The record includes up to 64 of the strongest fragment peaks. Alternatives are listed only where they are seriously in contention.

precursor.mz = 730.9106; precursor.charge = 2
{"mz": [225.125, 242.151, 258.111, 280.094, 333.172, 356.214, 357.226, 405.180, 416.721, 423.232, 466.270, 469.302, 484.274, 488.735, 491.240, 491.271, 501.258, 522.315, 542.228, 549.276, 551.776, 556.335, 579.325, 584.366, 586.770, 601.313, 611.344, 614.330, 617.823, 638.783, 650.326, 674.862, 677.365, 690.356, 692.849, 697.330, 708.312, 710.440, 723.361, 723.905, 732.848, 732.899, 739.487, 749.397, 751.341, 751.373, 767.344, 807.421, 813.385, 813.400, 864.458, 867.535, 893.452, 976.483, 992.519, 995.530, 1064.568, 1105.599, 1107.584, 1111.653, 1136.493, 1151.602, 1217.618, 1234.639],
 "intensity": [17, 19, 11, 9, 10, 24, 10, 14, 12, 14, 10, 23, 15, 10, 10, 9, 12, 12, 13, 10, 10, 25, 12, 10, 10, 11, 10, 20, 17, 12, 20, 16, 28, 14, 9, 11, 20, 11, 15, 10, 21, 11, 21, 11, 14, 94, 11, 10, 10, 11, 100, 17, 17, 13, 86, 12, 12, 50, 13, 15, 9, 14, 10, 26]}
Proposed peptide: LLELQLNDVTFR 99%
Modifications: none | Theoretical neutral mass: 1459.8035 Da | Precursor mass error: +2.2 ppm | Intensity explained: 41% | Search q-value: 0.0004 | Residues the ladder does not order: N7-V9, T10-R12
What each peak is: {"864.458": "y(7)", "751.373": "y(6)", "992.519": "y(8)", "1105.599": "y(9)", "1234.639": "y(10)", "356.214": "b(3)", "469.302": "b(4)", "617.823": "y(10) 2+", "484.274": "internal-LELQ", "423.232": "y(3)", "710.440": "b(6)", "1217.618": "y(10)-NH3"}

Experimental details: Material from Adineta vaga was analysed. The digesting enzyme was trypsin. Data were collected on timsTOF Pro.